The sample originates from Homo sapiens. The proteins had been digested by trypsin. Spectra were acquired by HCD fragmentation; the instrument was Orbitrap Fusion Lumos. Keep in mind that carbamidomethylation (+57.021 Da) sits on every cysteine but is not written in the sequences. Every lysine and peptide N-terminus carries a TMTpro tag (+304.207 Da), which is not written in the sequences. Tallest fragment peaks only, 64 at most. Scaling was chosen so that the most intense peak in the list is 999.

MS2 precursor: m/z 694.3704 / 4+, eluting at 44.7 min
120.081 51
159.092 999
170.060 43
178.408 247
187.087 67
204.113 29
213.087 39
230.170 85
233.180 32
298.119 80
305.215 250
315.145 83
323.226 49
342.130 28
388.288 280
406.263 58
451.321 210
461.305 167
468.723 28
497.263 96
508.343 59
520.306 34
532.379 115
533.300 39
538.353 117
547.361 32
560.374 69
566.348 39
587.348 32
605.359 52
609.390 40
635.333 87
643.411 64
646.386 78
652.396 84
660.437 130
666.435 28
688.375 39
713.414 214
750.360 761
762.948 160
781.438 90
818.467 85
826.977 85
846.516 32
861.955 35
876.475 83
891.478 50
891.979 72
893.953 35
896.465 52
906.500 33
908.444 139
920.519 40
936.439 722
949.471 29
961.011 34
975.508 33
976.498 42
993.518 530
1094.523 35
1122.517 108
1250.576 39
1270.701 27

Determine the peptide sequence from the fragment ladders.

The neutral mass is 2773.452 Da for the 4+ precursor at m/z 694.3704.

The y ions, taken from the C-terminus, build up from water plus a proton (19.018):
y1 451.321: +432.303 = K(+304.21)
y2 538.353: +87.032 = S
y3 652.396: +114.043 = N
y4 781.438: +129.042 = E
y5 896.465: +115.027 = D
y6 993.518: +97.053 = P
From the last y ion up to MH+: 1780.94 = residues not identified by this step

b-ion ladder, read starting at the N-terminus, from a single proton (1.007):
b1 406.263: +405.256 = T with the terminal +304.21
b2 520.306: +114.043 = N
b3 635.333: +115.027 = D
b4 750.360: +115.027 = D
b5 936.439: +186.079 = W
b6 1122.517: +186.078 = W
b7 1250.576: +128.059 = Q

Given the precursor mass, the b ion at 1250.576 and the y ion at 993.518 break bonds that are 531.37 apart: possibly K(+304.21) + V

Result: TNDDWWQ(531.37 Da)PDENSK, incomplete where a mass is shown.

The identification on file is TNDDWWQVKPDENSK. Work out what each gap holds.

The gap of 531.37 is VK(+304.21), calculated 531.371.
The peptide's calculated mass is 2773.449 Da.

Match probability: 0.99
Interpreted peaks: imm(W) (159.092), int. PD (213.087), tag ion (305.215), int. WQ (315.145), int. PDE (342.130), b1 (406.263), y1 (451.321), y6++ (497.263), b2 (520.306), int. VK (532.379), y2 (538.353), b3 (635.333), y3 (652.396), int. QVK (660.437), y7++ (713.414), b4 (750.360), y8++ (762.948), y4 (781.438), y9-NH3++ (818.467), y9++ (826.977), int. WQVK (846.516), b9++ (891.478), b9++ isotope (891.979), y5 (896.465), a5 (908.444), b5 (936.439), y6-H2O (975.508), y6-NH3 (976.498), y6 (993.518), a6 (1094.523), b6 (1122.517), b7 (1250.576)